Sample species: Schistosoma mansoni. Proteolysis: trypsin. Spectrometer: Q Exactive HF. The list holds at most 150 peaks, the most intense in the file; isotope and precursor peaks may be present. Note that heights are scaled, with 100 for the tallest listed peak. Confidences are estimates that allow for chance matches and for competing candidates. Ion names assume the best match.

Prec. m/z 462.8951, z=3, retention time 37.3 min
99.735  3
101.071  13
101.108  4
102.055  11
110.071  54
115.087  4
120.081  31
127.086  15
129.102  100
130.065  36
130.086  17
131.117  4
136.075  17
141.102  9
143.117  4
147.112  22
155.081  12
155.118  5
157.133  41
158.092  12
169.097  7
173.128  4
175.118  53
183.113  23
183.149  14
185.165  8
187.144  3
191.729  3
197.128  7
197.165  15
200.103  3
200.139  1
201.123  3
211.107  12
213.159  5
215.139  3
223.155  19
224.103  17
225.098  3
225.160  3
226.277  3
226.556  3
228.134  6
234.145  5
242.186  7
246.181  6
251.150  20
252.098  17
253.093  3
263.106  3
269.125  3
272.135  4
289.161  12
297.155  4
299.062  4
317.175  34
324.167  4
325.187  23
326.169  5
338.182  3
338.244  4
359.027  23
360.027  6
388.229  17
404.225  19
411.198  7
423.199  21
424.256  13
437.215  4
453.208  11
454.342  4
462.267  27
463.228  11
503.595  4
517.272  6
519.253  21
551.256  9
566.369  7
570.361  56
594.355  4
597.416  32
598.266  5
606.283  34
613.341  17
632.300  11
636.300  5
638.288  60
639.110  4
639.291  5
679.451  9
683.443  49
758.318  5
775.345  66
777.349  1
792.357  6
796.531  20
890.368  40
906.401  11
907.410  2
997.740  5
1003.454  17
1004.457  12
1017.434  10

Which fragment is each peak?
mz,ion
101.071,Imm-Q
157.133,a2
158.092,y1-NH3
175.118,y1
404.225,y3
519.253,y4
606.283,y5
775.345,y6-NH3
792.357,y6
906.401,y7
907.410,y7 isotope
1017.434,y8-NH3

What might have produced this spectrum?
AIPAQNWSDTQR
Estimated confidence: firm
Further peaks fit a co-eluting peptide: KIIPNIVK [z=2] - y1 147.112, b2 242.186, y2 246.181, b5 566.369, y5 570.361, b6 679.451, y6 683.443, y7 796.531